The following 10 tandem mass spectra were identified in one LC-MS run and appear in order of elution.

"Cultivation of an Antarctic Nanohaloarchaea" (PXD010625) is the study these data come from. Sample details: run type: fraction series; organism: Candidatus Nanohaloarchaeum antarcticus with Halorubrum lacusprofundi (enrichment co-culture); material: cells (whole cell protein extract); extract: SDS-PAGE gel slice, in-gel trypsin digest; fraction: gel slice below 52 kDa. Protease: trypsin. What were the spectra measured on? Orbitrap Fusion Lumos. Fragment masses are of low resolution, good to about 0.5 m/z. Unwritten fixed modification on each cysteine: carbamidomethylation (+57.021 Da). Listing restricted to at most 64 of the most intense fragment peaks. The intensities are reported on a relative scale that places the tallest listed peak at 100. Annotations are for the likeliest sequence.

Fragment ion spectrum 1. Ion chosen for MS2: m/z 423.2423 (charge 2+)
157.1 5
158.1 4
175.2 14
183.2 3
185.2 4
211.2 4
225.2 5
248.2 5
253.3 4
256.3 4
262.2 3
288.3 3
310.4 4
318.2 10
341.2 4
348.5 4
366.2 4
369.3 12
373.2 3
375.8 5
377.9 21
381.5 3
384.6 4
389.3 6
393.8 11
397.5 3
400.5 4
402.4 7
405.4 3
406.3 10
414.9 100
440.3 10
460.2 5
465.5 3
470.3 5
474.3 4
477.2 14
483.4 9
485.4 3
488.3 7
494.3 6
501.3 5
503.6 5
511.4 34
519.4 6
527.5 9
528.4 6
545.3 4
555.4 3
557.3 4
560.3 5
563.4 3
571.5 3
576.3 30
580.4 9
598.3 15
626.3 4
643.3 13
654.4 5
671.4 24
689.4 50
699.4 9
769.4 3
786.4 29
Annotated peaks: 689.4 y(6), 511.4 b(5), 576.3 y(5), 671.4 b(6), 175.2 y(1), 477.2 y(4), 643.3 a(6), 369.3 b(3), 318.2 y(2)-NH3, 440.3 b(4), 406.3 y(3), 483.4 a(5), 494.3 b(5)-NH3, 460.2 y(4)-NH3, 157.1 y(1)-H2O, 654.4 b(6)-NH3, 341.2 a(3)
Peptide: RLVAACR, probability 99%
Modifications: only the fixed ones
Elemental formula: C34H64N14O9S
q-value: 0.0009

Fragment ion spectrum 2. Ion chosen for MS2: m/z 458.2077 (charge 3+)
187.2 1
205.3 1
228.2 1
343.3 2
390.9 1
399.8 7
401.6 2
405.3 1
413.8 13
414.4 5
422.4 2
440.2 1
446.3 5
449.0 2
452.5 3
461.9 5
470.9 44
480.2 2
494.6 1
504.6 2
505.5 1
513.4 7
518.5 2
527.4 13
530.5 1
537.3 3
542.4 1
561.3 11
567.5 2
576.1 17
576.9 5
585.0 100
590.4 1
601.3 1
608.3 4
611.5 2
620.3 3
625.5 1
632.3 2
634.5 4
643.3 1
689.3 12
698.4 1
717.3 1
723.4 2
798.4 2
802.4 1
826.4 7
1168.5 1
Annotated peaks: 585.0 b(11)²⁺, 470.9 b(9)²⁺, 576.1 b(11)-H2O²⁺ or b(11)-NH3²⁺, 527.4 b(10)²⁺, 413.8 b(8)²⁺, 689.3 b(7), 561.3 b(5), 826.4 b(8), 446.3 b(4), 461.9 b(9)-H2O²⁺, 634.5 b(12)²⁺, 452.5 parent-H2O³⁺, 632.3 b(6), 1168.5 b(11)
Peptide: RSSDDAGHNIDVS, probability 99%
Modifications: none
Elemental formula: C53H85N19O24
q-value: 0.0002

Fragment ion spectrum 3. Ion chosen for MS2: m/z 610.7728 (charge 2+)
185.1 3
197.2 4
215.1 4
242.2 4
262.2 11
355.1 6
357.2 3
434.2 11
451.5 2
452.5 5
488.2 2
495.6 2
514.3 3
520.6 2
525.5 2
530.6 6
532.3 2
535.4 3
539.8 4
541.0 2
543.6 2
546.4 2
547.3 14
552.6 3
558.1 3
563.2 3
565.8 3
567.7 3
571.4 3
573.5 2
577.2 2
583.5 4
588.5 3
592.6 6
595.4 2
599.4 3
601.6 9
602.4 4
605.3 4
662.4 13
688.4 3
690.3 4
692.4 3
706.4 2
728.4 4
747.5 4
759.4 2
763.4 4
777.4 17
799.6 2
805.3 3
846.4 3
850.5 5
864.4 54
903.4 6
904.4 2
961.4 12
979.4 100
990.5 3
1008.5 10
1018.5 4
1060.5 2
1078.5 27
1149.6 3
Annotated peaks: 979.4 y(9), 864.4 y(8), 1078.5 y(10), 777.4 y(7), 547.3 y(5), 662.4 y(6), 961.4 y(9)-H2O, 434.2 y(4), 262.2 y(2), 601.6 parent-H2O²⁺, 539.8 y(10)²⁺, 242.2 b(3), 1018.5 a(11), 357.2 b(4), 846.4 y(8)-H2O, 1149.6 y(11), 1060.5 y(10)-H2O
Peptide: AAVDSDDLGDSR, probability 99%
Modifications: none
Elemental formula: C47H77N15O23
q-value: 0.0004

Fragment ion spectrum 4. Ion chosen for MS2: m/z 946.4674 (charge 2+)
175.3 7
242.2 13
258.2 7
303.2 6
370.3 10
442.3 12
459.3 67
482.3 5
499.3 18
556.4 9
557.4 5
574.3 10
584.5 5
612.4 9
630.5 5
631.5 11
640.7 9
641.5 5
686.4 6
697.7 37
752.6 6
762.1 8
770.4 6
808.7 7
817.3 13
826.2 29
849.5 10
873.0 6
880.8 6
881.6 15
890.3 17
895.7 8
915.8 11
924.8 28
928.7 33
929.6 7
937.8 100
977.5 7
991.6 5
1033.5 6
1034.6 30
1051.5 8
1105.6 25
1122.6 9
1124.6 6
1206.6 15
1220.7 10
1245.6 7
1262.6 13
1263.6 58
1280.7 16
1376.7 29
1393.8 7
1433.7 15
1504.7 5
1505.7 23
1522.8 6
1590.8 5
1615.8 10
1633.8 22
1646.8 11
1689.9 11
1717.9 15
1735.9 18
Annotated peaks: 937.8 parent-H2O²⁺, 459.3 y(4), 1263.6 y(12)-NH3, 697.7 y(13)²⁺, 1034.6 y(9)-NH3, 1376.7 y(13)-NH3, 826.2 y(15)²⁺, 1105.6 y(10)-NH3, 1505.7 y(14)-NH3, 1633.8 y(15)-NH3, 499.3 b(4), 890.3 y(16)²⁺, 1280.7 y(12), 1433.7 b(13), 1206.6 y(11)-NH3, 1717.9 b(16), 242.2 b(2), 1262.6 y(12)-H2O, 442.3 y(4)-NH3, 1689.9 a(16), 1646.8 b(15), 370.3 b(3), 849.5 y(7)-NH3, 574.3 y(5), 640.7 y(12)²⁺, 556.4 y(5)-H2O, 612.4 b(5), 1122.6 y(10), 1051.5 y(9), 762.1 y(14)²⁺, 1393.8 y(13), 175.3 y(1), 977.5 y(8)-NH3, 752.6 b(7)-H2O, 1033.5 y(9)-H2O, 1522.8 y(14), 686.4 y(6)-NH3, 770.4 b(7), 482.3 b(4)-NH3, 641.5 a(6), 584.5 a(5), 1504.7 y(14)-H2O
Peptide: IQQELGTAGQYEDGRAR, probability 99%
Modifications: none
Elemental formula: C78H126N26O29
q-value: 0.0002

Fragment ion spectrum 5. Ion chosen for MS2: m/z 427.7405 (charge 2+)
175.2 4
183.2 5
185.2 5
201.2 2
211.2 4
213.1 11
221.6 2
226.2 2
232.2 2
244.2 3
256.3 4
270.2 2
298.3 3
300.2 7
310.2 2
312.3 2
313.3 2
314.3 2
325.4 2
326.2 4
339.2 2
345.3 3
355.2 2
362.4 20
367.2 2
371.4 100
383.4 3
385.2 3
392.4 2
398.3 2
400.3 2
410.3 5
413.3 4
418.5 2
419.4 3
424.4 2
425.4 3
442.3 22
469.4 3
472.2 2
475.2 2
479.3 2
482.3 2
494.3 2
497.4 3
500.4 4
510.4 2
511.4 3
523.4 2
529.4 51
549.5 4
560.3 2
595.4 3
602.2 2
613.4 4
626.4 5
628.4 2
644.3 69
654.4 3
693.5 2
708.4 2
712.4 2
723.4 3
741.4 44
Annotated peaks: 371.4 y(7)²⁺, 644.3 y(6), 529.4 y(5), 741.4 y(7), 442.3 y(4), 362.4 y(7)-H2O²⁺, 626.4 y(6)-H2O, 183.2 a(2), 175.2 y(1), 326.2 b(3), 413.3 b(4), 211.2 b(2), 511.4 y(5)-H2O, 723.4 y(7)-H2O, 595.4 a(6), 345.3 y(3), 425.4 y(4)-NH3, 298.3 a(3), 482.3 a(5)
Peptide: LPDSPLGR, probability 99%
Modifications: none
Elemental formula: C37H63N11O12
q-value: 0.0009

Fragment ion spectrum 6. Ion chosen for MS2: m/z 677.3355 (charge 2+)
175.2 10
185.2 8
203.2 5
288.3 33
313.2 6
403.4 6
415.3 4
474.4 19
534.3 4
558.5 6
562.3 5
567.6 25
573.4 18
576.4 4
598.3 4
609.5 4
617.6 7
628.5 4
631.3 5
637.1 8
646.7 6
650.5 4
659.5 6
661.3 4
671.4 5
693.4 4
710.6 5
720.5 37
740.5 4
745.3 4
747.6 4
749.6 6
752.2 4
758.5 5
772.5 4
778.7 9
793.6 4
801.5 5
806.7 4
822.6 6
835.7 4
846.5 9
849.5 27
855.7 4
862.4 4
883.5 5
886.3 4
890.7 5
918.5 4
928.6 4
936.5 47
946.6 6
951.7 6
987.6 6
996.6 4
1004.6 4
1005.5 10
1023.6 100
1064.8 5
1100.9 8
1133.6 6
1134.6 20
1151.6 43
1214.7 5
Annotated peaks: 1023.6 y(9), 936.5 y(8), 1151.6 y(10), 720.5 y(6), 288.3 y(2), 849.5 y(7), 567.6 y(10)-H2O²⁺, 1134.6 y(10)-NH3, 474.4 y(4), 573.4 y(5), 1005.5 y(9)-H2O, 175.2 y(1) or a(2), 185.2 b(2)-H2O, 1133.6 y(10)-H2O, 313.2 b(3)-H2O, 403.4 y(3), 203.2 b(2), 862.4 b(8)-H2O, 918.5 y(8)-H2O, 576.4 y(10)²⁺
Peptide: TTQSSEFVADIR, probability 99%
Modifications: none
Elemental formula: C57H92N16O22
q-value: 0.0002

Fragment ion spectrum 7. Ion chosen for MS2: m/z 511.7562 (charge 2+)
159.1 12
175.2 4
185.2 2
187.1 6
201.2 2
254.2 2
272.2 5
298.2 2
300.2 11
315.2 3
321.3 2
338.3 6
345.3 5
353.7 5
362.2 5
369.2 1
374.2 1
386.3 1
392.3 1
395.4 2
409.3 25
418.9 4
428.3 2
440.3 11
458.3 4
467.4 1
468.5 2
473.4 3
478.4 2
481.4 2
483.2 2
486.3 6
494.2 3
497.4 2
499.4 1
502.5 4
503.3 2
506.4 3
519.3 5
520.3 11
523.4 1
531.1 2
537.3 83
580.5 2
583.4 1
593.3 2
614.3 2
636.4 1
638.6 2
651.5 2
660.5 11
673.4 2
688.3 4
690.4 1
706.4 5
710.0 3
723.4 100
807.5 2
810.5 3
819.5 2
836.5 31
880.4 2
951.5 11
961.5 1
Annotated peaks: 723.4 y(5), 537.3 y(4), 836.5 y(6), 409.3 y(3), 951.5 y(7), 300.2 b(3), 520.3 y(4)-NH3, 486.3 b(4), 187.1 b(2), 338.3 y(2), 272.2 a(3), 519.3 y(4)-H2O, 706.4 y(5)-NH3, 362.2 y(5)²⁺, 175.2 y(1), 458.3 a(4), 418.9 y(6)²⁺
Peptide: ADLWQAYR, probability 99%
Modifications: none
Elemental formula: C47H67N13O13
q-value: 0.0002

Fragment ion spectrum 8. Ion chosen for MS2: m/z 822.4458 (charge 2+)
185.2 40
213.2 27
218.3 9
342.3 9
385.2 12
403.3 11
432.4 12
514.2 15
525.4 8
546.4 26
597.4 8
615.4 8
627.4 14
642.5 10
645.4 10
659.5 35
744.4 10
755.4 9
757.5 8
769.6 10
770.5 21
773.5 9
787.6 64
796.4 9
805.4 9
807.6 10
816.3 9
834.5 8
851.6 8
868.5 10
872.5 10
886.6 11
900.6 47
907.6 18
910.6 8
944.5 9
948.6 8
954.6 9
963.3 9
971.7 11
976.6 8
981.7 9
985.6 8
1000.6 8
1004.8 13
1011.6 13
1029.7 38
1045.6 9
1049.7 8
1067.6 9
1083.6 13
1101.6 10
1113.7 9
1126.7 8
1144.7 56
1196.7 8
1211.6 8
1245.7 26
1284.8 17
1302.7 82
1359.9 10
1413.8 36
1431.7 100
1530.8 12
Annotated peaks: 1431.7 y(13), 1302.7 y(12), 787.6 y(7), 1144.7 y(10), 900.6 y(8), 185.2 a(2), 1029.7 y(9), 1413.8 y(13)-H2O, 659.5 y(6), 213.2 b(2), 546.4 y(5), 1245.7 y(11), 770.5 y(7)-NH3, 1284.8 y(12)-H2O, 1011.6 y(9)-H2O, 1530.8 y(14), 432.4 y(4), 642.5 y(6)-NH3, 744.4 b(7), 218.3 y(2), 342.3 b(3), 597.4 b(6)-H2O, 1126.7 y(10)-H2O, 615.4 b(6), 985.6 b(9)
Peptide: IVEGTDEIQLNTIAK, probability 99%
Modifications: none
Elemental formula: C71H122N18O26
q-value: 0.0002

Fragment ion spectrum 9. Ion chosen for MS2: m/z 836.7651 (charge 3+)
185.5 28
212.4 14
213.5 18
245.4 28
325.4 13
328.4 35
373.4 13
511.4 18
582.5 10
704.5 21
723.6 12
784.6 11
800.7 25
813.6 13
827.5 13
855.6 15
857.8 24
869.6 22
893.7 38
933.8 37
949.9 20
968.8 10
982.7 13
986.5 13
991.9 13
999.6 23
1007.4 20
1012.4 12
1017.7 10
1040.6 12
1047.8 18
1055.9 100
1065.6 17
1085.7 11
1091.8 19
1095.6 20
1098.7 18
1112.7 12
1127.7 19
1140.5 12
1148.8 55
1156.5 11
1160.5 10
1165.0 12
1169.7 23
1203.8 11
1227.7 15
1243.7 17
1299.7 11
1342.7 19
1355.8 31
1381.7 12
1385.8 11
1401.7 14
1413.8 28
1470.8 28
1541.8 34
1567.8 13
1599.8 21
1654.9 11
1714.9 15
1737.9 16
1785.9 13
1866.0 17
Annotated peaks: 1055.9 y(20)²⁺, 1148.8 y(22)²⁺, 893.7 y(17)²⁺, 328.4 b(3), 1413.8 y(13), 245.4 y(2), 800.7 y(15)²⁺, 857.8 y(8) or y(16)²⁺, 704.5 y(20)³⁺, 1599.8 y(15), 1007.4 y(19)²⁺, 1095.6 b(11), 1342.7 y(12), 213.5 b(2), 1243.7 y(11), 1714.9 y(16), 373.4 y(3), 1785.9 y(17), 723.6 b(7), 1112.7 y(10), 1012.4 b(20)²⁺, 582.5 a(6)
Peptide: LVDAPNLADGEAVMRVQGEGLKPE, probability 99%
Modifications: none
Elemental formula: C107H178N30O37S
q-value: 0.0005

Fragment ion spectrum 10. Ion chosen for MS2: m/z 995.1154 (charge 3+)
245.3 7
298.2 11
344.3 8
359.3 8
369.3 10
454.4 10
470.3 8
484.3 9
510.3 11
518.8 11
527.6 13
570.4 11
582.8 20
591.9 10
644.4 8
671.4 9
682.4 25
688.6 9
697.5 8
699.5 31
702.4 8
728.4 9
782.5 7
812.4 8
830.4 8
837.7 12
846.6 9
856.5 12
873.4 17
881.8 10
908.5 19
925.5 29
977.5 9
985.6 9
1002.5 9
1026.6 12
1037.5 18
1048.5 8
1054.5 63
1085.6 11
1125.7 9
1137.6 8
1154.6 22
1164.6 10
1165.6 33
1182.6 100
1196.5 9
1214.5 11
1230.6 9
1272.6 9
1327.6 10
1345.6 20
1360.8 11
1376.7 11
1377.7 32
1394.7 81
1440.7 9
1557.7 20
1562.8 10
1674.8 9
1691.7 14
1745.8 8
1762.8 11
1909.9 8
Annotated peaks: 1182.6 b(10), 1394.7 b(12), 1054.5 b(9), 1165.6 b(10)-NH3, 1377.7 b(12)-NH3, 699.5 b(6), 925.5 b(8), 682.4 b(6)-NH3, 1154.6 a(10), 908.5 b(8)-NH3, 1037.5 b(9)-NH3, 1691.7 b(15), 1026.6 a(9), 1376.7 b(12)-H2O, 570.4 b(5), 1762.8 b(16), 881.8 b(16)²⁺, 1562.8 b(14), 591.9 b(10)²⁺, 1164.6 b(10)-H2O, 846.6 b(15)²⁺, 1674.8 b(15)-NH3, 671.4 a(6), 1909.9 b(17), 1745.8 b(16)-NH3, 702.4 y(12)-H2O²⁺, 245.3 y(2)
Peptide: QAVRDEPEEQPDPAEAFQNDELDDLL, probability 90%
Modifications: none
Elemental formula: C126H191N33O51
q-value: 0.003